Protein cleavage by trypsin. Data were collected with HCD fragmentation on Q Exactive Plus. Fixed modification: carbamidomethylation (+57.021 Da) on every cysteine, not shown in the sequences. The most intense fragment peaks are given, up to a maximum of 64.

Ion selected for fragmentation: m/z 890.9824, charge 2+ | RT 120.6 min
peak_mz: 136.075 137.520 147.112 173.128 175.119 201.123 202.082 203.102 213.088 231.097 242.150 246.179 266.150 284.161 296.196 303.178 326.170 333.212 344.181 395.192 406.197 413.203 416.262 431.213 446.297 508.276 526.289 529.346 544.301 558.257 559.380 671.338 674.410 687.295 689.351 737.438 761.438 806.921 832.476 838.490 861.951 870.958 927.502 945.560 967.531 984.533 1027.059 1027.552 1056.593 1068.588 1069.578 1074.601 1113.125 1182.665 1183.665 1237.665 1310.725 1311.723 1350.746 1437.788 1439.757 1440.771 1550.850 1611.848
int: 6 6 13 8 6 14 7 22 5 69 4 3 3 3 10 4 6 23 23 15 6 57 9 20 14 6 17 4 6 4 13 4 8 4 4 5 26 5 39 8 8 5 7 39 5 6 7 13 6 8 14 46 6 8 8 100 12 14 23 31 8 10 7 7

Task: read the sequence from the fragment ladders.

The neutral mass of the precursor (m/z 890.9824, 2+) is 1779.950 Da.

With water plus a proton (19.018) as the starting point, the y ladder from the C-terminus reads:
y1 147.112: +128.094 = K
y2 246.179: +99.067 = V
y3 333.212: +87.033 = S
y4 446.297: +113.085 = L/I
y5 559.380: +113.083 = L/I
y6 674.410: +115.030 = D
y7 761.438: +87.028 = S
y8 832.476: +71.038 = A
y9 945.560: +113.084 = L/I
y10 1074.601: +129.041 = E
y11 1237.665: +163.064 = Y
y12 1350.746: +113.081 = L/I
y13 1437.788: +87.042 = S
Last y -> MH+ (whole peptide): 343.17 = a stretch that the mass alone does not identify

We read the b series from the N-terminus, starting from a proton (1.007):
b2 231.097: +230.090 = a gap, perhaps E + T, or M + V
b3 344.181: +113.084 = L/I
b4 431.213: +87.032 = S
b5 544.301: +113.088 = L/I

So far the sequence reads [230.090 Da]LSLYELASDLLSVK, with masses in place of the unread parts. I and L are not distinguished.

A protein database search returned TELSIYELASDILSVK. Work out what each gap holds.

The gap of 230.090 is TE, calculated 230.090.
The peptide's calculated mass is 1779.951 Da.

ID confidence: secure
Fragment matches:
136.075 → immonium Y
147.112 → y1
173.128 → int(LS-28)
201.123 → int(LS)
203.102 → a2
213.088 → b2-18
231.097 → b2
246.179 → y2
326.170 → b3-18
333.212 → y3
344.181 → b3
406.197 → int(IYE)
413.203 → b4-18
431.213 → b4
446.297 → y4
526.289 → b5-18
544.301 → b5
559.380 → y5
674.410 → y6
689.351 → b6-18
761.438 → y7
832.476 → y8
945.560 → y9
1056.593 → y10-18
1074.601 → y10
1237.665 → y11
1350.746 → y12
1437.788 → y13
1550.850 → y14
Further peaks fit a co-eluting peptide: NSQDGISLIQTAEGALTETHAILQR [z=3] - y1 175.119, b2 202.082, y2 303.178, y3 416.262, y4 529.346, y6 737.438, y7 838.490, y8 967.531